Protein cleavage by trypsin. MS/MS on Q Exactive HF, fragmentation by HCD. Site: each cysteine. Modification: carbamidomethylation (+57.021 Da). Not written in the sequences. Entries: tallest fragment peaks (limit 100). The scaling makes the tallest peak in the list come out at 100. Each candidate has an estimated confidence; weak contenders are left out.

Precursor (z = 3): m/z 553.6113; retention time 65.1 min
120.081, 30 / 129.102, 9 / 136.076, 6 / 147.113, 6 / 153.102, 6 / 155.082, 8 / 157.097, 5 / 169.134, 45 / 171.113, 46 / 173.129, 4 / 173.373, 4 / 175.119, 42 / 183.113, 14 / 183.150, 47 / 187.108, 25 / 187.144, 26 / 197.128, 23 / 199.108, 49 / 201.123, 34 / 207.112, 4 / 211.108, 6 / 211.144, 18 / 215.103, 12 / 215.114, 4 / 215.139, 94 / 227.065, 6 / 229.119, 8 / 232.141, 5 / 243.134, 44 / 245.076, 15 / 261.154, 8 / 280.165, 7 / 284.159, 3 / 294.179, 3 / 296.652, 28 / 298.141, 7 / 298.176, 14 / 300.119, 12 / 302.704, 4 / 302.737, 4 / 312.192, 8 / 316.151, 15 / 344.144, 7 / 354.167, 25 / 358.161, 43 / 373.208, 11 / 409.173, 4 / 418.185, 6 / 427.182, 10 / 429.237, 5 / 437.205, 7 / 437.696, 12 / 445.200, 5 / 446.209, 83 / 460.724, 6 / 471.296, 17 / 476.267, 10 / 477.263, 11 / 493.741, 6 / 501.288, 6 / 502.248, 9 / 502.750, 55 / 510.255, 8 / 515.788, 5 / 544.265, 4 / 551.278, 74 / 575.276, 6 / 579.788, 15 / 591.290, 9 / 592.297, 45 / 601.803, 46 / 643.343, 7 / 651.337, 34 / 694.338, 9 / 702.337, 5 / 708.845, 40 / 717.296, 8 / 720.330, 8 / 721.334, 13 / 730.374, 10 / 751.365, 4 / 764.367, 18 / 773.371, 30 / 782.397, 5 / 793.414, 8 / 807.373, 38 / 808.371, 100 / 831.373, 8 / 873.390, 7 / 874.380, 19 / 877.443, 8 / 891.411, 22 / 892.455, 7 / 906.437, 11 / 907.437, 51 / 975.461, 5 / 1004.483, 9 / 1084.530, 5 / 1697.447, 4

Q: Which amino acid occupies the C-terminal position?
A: Arginine, symbol R.

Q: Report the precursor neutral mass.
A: 1657.812 Da = 3 × (m/z − 1.00728).

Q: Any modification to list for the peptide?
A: No, none.

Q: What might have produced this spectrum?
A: IEDVTPIPSDCTRR - 99%

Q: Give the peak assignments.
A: int(TP-CO) (171.113); int(VT-CO) (173.129); y1 (175.119); int(VT-H2O) (183.113); int(PI-CO) (183.150); int(DV-CO) (187.108); int(TP) (199.108); int(VT) (201.123); int(PI) (211.144); int(DV) (215.103); a2 (215.139); int(ED-H2O) (227.065); b2 (243.134); int(ED) (245.076); int(VTP-H2O) (280.165); int(TPI-H2O) (294.179); y4^2 (296.652); int(DVT-H2O) (298.141); int(VTP) (298.176); int(PSD) (300.119); int(TPI) (312.192); int(DVT) (316.151); int(EDV) (344.144); y5^2 (354.167); b3 (358.161); int(CTR) (418.185); y7-H2O^2 (437.205); y7-NH3^2 (437.696); y7^2 (446.209); y8-H2O^2 (493.741); y8^2 (502.750); int(PIPSD) (510.255); y9^2 (551.278); y4-NH3 (575.276); y4 (592.297); y10^2 (601.803); y11^2 (651.337); y12^2 (708.845); int(PSDCTR) (717.296); y13-H2O^2 (764.367); y13^2 (773.371); y7-NH3 (874.380); y7 (891.411); y9-NH3 (1084.530)

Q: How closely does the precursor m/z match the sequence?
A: Taking 553.6104 as the calculated m/z, the error equals +1.6 ppm.